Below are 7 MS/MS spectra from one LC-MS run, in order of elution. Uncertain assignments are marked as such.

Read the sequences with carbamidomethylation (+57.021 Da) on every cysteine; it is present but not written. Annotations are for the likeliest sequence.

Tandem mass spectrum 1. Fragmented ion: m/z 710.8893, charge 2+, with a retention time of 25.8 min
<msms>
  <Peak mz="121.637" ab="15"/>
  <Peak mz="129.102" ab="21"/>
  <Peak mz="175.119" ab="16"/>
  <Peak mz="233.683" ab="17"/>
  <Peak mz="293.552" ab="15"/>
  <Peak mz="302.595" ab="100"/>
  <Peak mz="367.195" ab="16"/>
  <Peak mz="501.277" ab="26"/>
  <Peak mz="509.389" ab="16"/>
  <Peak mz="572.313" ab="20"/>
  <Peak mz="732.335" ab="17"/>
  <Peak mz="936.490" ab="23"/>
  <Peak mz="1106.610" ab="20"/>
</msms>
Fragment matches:
- y1, 175.119
- y4, 501.277
- y5, 572.313
- y8, 936.490
- y10, 1106.610
- b4-H2O, 367.195
Best match: EALAVINHAPTQR selected as M+1
Est. probability: 90%
Alternative assignments: -
Modified residues: none; Bond coverage: 5 of 12; Species: Aspergillus brasiliensis; Precursor neutral mass: 1419.764 Da (M+1 peak); Order not fixed by the main ion series: E1-L3, A4-V5, I6-H8, P10-Q12

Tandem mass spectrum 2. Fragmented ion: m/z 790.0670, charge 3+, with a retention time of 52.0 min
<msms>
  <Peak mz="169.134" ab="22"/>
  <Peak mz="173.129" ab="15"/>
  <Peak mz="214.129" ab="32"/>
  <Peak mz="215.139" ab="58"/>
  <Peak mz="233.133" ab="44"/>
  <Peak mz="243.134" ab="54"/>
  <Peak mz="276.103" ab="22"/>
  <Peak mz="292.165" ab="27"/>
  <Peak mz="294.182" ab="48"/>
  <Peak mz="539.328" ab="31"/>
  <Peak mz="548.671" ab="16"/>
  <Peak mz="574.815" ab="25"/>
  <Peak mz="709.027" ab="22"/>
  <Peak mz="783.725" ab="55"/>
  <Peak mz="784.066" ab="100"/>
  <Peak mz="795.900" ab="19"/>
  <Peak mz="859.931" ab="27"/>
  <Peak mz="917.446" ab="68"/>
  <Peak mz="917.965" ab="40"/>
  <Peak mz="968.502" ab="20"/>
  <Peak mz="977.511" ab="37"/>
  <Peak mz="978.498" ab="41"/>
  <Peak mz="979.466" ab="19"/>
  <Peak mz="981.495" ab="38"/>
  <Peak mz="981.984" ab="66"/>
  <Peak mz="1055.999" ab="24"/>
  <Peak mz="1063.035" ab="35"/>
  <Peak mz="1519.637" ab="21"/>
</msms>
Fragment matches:
- y2, 294.182
- y8, 977.511
- y15 2+, 859.931
- y16 2+, 917.446
- y17 2+, 981.495
- y18 2+, 1063.035
- b2, 243.134
- a2, 215.139
- prec-H2O 3+, 783.725
- prec-NH3 3+, 784.066
- internal YK, 292.165
Best match: ELYKDEEAIEAVGNRNELFK selected as M+1
Est. probability: 90%
Alternative assignments: -
Modified residues: none; Bond coverage: 6 of 19; Species: Aspergillus brasiliensis; Precursor neutral mass: 2367.179 Da (M+1 peak); Order not fixed by the main ion series: E1-L2, E6-V12, G13-L18, F19-K20

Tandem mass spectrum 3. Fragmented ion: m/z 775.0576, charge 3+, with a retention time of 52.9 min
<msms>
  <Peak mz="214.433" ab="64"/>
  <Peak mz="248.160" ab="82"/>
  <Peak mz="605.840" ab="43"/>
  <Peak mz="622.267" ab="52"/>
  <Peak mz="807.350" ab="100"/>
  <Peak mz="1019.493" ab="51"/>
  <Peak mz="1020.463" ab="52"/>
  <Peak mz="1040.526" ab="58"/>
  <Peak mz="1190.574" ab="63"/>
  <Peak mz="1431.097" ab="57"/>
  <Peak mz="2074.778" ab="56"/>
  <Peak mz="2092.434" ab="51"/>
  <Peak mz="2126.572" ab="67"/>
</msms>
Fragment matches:
- y2, 248.160
- y6, 622.267
- y8, 807.350
- y10, 1020.463
- y12, 1190.574
- y20 2+, 1040.526
Best match: NKLYLDSQGLGLNVNAGSDDTK selected as M+1
Est. probability: 85%
Alternative assignments: -
Modified residues: none; Bond coverage: 6 of 21; Species: Aspergillus brasiliensis; Precursor neutral mass: 2322.151 Da (M+1 peak); Order not fixed by the main ion series: N1-K2, L3-L10, G11-L12, N13-V14, N15-A16, G17-D20, T21-K22

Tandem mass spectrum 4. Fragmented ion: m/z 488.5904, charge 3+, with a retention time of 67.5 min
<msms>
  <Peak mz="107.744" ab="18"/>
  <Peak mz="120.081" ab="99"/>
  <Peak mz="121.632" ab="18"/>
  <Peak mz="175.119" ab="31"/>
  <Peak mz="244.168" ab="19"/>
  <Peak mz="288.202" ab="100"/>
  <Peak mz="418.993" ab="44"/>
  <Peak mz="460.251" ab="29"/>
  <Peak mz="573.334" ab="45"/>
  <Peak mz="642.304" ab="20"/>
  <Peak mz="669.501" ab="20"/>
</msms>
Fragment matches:
- y1, 175.119
- y2, 288.202
- y4, 460.251
- y5, 573.334
- b6, 642.304
- Imm-F, 120.081
Best match: TPETVNTFLGDLR selected as M+1
Est. probability: 90%
Alternative assignments: -
Modified residues: none; Bond coverage: 5 of 12; Species: Aspergillus brasiliensis; Precursor neutral mass: 1462.749 Da (M+1 peak); Order not fixed by the main ion series: T1-N6, T7-F8, G10-D11

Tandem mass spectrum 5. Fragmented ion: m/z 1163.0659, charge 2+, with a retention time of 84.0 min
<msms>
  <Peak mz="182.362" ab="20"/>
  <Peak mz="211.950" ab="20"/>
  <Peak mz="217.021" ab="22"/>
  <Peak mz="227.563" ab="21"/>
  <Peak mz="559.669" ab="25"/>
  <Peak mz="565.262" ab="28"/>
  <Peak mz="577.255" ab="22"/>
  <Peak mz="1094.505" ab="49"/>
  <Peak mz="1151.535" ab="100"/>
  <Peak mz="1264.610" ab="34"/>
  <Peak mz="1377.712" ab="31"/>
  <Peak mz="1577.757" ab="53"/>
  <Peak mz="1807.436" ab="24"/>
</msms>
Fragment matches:
- y5, 565.262
- y11, 1094.505
- y12, 1151.535
- y13, 1264.610
- y14, 1377.712
- y16, 1577.757
Best match: AADTAAFVAELLGGSSQGISSESR selected as M+1
Est. probability: 90%
Alternative assignments: -
Modified residues: none; Bond coverage: 6 of 23; Species: Aspergillus brasiliensis; Precursor neutral mass: 2324.117 Da (M+1 peak); Order not fixed by the main ion series: A1-V8, A9-E10, G14-I19, S20-R24

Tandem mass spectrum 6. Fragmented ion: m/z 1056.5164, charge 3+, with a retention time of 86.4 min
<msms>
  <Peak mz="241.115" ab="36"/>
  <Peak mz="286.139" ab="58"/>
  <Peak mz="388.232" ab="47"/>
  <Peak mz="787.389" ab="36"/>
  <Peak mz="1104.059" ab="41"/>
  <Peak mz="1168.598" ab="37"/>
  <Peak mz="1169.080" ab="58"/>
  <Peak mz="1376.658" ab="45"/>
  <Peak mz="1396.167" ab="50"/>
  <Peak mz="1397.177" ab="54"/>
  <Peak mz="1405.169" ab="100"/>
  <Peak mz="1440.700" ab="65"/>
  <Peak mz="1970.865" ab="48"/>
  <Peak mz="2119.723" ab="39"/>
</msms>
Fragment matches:
- y4, 388.232
- y20 2+, 1104.059
- y21 2+, 1168.598
- y25 2+, 1376.658
- y26 2+, 1405.169
- y27 2+, 1440.700
- b3, 286.139
- y26-H2O 2+, 1396.167
Best match: DAVAGSDDVESVLYRTESLLEEGNLDAAAR selected as M+2
Est. probability: 60%
Alternative assignments: -
Precursor neutral mass: 3166.527 Da (M+2 peak)

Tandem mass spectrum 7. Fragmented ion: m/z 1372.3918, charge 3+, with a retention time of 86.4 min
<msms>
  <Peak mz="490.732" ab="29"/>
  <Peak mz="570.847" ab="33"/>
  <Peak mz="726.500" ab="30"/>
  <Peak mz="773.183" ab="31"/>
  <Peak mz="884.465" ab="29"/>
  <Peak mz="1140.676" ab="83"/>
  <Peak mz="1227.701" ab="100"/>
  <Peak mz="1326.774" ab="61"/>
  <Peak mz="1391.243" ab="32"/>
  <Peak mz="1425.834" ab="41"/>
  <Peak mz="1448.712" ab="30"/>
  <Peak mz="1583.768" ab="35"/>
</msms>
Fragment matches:
- y10, 1140.676
- y10 2+, 570.847
- y11, 1227.701
- y12, 1326.774
- y13, 1425.834
Best match: M(ox)NGTADSITSIINNLNAAKLDESAEVVVSPPTLYLLPAR selected as M+1
Est. probability: 40%
Alternative assignments: M(ox)N(deam)GTADSITSIINNLNAAKLDESAEVVVSPPTLYLLPAR 10%
The 1 Da shift has two readings: isotope or deamidation.
Precursor neutral mass: 4114.154 Da (M+1 peak)

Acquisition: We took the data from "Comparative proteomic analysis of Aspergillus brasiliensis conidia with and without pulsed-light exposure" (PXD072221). Taxon: Aspergillus brasiliensis CBS 101740. Sample conditions: strain: CBS 101740; material: conidia; treatment: untreated control; dose: 0 J/cm2. The proteins were cleaved with trypsin. The mass spectrometer used for acquisition was Q Exactive HF.